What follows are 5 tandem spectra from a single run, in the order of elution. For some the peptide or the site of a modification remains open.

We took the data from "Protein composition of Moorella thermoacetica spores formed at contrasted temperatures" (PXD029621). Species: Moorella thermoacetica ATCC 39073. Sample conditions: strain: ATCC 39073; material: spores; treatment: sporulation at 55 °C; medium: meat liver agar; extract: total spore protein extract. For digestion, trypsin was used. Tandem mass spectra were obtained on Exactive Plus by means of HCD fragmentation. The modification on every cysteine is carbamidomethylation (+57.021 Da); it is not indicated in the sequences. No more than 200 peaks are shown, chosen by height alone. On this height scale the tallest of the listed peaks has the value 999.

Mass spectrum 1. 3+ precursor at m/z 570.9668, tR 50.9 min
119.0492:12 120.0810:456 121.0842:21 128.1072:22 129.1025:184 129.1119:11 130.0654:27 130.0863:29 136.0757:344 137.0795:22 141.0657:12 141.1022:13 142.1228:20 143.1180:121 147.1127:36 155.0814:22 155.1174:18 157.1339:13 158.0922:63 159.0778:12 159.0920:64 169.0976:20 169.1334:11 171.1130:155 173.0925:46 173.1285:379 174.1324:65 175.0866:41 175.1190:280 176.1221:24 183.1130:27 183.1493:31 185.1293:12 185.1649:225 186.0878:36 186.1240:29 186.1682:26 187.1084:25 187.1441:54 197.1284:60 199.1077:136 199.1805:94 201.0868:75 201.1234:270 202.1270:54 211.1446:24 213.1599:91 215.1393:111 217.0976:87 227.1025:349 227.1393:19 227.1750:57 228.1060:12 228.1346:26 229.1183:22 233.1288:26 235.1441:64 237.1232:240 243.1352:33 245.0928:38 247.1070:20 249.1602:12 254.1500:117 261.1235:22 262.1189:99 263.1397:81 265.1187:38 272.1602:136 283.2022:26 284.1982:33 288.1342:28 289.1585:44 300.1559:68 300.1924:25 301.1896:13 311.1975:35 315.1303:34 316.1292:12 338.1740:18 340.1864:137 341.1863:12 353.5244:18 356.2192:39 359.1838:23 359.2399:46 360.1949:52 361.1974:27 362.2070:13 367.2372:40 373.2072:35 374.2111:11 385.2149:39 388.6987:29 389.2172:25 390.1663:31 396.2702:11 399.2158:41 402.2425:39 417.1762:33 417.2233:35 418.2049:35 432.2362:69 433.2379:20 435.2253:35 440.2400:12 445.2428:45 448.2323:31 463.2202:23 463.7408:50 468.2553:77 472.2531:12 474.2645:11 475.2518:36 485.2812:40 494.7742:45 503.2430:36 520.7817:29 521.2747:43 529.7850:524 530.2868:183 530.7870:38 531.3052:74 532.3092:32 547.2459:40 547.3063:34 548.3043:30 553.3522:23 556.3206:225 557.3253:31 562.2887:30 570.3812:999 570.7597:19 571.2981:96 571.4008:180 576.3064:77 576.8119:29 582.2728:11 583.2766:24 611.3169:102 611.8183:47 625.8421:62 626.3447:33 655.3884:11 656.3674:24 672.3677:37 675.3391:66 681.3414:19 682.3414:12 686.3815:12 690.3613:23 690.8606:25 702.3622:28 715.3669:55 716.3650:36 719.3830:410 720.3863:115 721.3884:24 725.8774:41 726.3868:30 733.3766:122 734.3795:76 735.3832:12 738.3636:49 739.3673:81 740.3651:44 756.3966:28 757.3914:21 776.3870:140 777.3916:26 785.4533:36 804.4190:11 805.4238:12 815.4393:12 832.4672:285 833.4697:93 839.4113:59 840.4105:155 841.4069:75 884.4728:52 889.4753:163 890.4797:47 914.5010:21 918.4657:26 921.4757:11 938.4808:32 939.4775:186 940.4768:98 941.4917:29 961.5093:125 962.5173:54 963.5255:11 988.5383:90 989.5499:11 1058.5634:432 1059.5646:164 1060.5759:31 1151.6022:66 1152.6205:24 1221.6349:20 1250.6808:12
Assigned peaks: none
Sequence: unknown
A peptide near this m/z would explain some peaks: FNAEVYVLTKEEGGR [z=3] - 175.1190 [y1], 262.1189 [b2], 418.2049 [y4], 547.2459 [y5], 675.3391 [y6], 776.3870 [y7], 889.4753 [y8], 988.5383 [y9], 1151.6022 [y10], 1250.6808 [y11]

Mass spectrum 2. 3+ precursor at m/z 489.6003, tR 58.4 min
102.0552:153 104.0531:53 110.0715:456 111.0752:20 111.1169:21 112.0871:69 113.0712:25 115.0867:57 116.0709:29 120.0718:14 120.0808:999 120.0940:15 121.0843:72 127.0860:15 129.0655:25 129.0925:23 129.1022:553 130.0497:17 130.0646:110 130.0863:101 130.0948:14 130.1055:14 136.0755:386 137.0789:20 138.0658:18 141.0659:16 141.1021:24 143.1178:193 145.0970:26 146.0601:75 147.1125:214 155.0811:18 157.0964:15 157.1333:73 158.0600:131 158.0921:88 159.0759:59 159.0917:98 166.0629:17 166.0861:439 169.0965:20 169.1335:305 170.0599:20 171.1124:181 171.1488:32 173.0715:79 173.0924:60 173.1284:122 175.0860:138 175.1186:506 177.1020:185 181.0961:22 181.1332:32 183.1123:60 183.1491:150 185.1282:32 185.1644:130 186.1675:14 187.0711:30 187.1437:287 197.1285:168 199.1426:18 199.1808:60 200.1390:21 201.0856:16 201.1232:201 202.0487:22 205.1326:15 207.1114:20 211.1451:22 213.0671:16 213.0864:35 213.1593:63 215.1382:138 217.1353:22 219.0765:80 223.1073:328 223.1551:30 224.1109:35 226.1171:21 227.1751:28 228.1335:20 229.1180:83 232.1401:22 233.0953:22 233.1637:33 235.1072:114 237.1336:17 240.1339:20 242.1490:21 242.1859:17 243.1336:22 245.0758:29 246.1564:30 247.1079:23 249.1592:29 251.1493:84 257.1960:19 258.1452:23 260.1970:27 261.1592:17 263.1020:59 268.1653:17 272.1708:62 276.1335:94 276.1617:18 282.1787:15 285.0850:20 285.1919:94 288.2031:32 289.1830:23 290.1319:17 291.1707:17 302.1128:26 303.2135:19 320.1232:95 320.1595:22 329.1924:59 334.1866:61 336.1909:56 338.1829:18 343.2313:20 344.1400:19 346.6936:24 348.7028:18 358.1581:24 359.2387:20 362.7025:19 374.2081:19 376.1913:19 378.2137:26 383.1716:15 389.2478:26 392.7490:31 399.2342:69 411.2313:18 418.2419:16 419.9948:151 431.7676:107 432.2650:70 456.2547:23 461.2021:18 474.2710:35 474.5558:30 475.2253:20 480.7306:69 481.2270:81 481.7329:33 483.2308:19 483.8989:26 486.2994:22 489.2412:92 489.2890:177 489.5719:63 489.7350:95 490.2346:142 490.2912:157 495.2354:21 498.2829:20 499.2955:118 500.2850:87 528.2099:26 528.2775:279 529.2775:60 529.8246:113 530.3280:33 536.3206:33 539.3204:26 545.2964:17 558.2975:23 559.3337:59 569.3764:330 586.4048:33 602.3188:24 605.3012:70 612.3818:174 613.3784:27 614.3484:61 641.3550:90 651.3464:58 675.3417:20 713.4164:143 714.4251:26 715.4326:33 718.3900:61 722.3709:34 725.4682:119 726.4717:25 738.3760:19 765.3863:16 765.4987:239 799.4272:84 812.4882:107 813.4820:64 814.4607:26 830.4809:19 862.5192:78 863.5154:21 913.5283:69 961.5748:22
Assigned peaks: none
Sequence: not identified

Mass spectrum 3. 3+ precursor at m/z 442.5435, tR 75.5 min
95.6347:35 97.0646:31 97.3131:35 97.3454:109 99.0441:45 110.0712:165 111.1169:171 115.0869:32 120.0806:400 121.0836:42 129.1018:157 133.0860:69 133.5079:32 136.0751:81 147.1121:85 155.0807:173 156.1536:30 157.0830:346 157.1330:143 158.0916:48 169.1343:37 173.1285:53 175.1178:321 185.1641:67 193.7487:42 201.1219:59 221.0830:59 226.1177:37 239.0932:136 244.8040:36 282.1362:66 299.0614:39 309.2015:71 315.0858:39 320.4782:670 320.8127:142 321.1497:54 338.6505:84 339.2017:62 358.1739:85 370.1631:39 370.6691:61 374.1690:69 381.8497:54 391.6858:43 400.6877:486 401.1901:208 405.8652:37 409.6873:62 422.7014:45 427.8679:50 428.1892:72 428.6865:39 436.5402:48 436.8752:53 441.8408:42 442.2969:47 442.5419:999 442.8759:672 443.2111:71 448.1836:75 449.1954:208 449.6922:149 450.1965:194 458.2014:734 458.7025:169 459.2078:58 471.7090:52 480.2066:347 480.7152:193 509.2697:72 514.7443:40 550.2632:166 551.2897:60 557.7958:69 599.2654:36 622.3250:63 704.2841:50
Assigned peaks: none
Sequence: none found

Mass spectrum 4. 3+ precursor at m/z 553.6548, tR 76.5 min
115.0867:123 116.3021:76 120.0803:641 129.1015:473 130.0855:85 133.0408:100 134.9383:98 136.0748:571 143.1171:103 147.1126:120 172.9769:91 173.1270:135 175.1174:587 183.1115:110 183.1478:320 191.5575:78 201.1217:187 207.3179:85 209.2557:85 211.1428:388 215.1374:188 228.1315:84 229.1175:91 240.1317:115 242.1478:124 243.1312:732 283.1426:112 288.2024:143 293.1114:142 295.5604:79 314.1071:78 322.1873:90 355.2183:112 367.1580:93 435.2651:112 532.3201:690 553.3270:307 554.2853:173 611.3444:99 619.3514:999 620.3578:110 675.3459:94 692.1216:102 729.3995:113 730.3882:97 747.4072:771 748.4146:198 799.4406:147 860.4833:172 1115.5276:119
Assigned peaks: 175.1174 [y1], 322.1873 [y2], 435.2651 [y3], 532.3201 [y4], 619.3514 [y5], 747.4072 [y6], 860.4833 [y7], 799.4406 [b7], 729.3995 [y6-H2O], 730.3882 [y6-NH3], 240.1317 [b2-H2O], 173.1270 [int. SL-CO], 183.1115 [int. SL-H2O], 183.1478 [int. PL-CO], 201.1217 [int. SL], 211.1428 [int. PL], 215.1374 [int. LE-CO], 229.1175 [int. EV], 242.1478 [int. LQ], 243.1312 [int. LE], 120.0803 [imm. F], 620.3578 [y5 iso1], 748.4146 [y6 iso1]
Sequence: EKSLLEVLQSPLFR (confident, 98%)
Chemical formula: C76H127N19O22
Precursor error: +1.4 ppm
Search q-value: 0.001

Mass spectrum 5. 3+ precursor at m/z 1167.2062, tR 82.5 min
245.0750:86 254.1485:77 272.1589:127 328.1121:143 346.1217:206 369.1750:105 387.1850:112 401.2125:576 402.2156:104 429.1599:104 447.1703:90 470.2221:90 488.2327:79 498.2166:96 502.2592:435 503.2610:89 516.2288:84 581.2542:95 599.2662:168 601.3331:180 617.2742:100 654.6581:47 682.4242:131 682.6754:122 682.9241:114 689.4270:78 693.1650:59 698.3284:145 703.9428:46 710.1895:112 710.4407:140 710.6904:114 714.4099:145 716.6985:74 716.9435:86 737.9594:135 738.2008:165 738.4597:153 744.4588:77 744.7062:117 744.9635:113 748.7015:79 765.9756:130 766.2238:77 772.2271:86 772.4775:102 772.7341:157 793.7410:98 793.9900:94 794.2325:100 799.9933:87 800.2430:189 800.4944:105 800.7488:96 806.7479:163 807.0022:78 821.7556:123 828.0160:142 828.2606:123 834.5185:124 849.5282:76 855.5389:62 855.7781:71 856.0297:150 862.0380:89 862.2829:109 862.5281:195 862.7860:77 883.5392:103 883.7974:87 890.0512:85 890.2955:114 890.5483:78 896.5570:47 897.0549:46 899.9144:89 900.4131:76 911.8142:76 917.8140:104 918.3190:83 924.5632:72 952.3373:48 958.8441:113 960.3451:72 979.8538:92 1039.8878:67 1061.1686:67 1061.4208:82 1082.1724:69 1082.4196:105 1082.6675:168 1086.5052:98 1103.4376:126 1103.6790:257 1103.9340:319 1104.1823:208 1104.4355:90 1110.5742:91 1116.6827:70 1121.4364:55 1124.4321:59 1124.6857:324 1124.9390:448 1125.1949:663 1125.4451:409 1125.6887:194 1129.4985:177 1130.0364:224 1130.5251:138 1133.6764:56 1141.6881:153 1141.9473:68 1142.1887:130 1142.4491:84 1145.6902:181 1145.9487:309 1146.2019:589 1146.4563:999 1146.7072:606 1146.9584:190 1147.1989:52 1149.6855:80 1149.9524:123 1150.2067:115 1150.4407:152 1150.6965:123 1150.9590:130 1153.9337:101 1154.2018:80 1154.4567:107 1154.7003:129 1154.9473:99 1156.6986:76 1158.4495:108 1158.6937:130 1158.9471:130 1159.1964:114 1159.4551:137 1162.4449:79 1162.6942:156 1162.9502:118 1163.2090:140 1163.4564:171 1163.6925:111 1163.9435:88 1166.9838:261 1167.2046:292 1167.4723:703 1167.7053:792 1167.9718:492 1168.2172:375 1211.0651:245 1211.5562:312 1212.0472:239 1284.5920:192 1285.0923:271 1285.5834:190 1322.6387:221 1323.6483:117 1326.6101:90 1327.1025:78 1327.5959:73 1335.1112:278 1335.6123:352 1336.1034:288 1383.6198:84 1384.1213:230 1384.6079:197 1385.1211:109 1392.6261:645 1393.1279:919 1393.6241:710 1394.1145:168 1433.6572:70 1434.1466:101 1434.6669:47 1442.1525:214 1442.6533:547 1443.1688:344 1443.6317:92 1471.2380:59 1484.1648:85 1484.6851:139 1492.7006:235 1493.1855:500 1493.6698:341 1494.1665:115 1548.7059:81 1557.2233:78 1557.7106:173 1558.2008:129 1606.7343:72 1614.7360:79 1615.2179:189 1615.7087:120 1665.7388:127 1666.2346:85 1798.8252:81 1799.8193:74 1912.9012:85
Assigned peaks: none
Sequence: not identified